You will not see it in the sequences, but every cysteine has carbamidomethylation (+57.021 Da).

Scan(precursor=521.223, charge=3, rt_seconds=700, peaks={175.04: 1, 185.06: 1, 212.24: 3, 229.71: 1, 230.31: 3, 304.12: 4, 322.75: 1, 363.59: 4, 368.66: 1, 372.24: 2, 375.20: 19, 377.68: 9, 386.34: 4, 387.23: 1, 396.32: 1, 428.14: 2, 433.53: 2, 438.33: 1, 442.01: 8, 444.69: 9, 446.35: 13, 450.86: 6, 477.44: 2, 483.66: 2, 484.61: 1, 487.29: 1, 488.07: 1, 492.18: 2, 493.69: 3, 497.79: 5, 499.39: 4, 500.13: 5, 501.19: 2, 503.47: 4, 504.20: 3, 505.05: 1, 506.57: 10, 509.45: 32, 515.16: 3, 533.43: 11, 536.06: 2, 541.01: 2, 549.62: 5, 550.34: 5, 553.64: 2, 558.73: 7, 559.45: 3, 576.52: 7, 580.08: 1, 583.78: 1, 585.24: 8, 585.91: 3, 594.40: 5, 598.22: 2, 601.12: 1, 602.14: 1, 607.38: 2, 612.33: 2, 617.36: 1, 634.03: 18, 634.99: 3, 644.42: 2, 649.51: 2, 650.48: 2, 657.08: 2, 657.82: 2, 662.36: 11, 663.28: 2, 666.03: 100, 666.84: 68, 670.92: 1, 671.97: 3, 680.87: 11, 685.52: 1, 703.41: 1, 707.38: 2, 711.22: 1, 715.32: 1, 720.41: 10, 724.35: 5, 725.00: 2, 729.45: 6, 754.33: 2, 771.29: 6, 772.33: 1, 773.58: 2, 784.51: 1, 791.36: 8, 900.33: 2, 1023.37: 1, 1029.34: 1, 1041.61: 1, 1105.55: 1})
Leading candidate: NSM(ox)DHGIEESAAER
Certainty: 0.99
Mods: oxidation on M3; Formula: C60H96N20O27S; Calculated mass: 1560.6474 Da; Share of listed intensity explained: 26%; Cleavages seen: 9 of 13; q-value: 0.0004; From protein: Chemotaxis protein CheA (cheA_1, A0A136WC50); Protein positions: 420-433; Species: Anaerotignum neopropionicum; Observed mass: 1560.647 Da; Stretches of unproven order: D4-I7, E13-R14
Assigned peaks:
- y2, 304.12
- y3, 375.20
- y4, 446.35
- y5, 533.43
- y6, 662.36
- y7, 791.36
- y11²⁺, 607.38
- y12²⁺, 680.87
- y13²⁺, 724.35
- b7, 771.29
- b7²⁺, 386.34
- b8, 900.33
- b8²⁺, 450.86
- b10²⁺, 558.73
- b11²⁺, 594.40
- y6-H2O, 644.42
- b7-NH3, 754.33
- b11-H2O²⁺, 585.24
- b9-H2O²⁺ or b9-NH3²⁺, 506.57
- y6 M+1, 663.28
- b7 M+1, 772.33

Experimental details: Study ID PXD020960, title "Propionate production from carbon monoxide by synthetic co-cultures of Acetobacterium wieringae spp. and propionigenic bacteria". The study's record names Acetobacterium wieringae and Anaerotignum neopropionicum DSM 3847. The sample: strain: Acetobacterium wieringae strain JM + Anaerotignum neopropionicum DSM 3847; material: cell pellet; treatment: carbon monoxide with 20 mM acetate; medium: basal medium with 1 mM formate, 0.1 g/L yeast extract, 20 mM acetate, CO/N2/CO2 (50:30:20) headspace; time: day 4; extract: SDS lysate, in-gel trypsin digest; fraction: gel slice 2. Enzyme used for proteolysis: trypsin. Spectra were recorded on LTQ Orbitrap using CID fragmentation. MS2 resolution: low (0.5 m/z tolerance).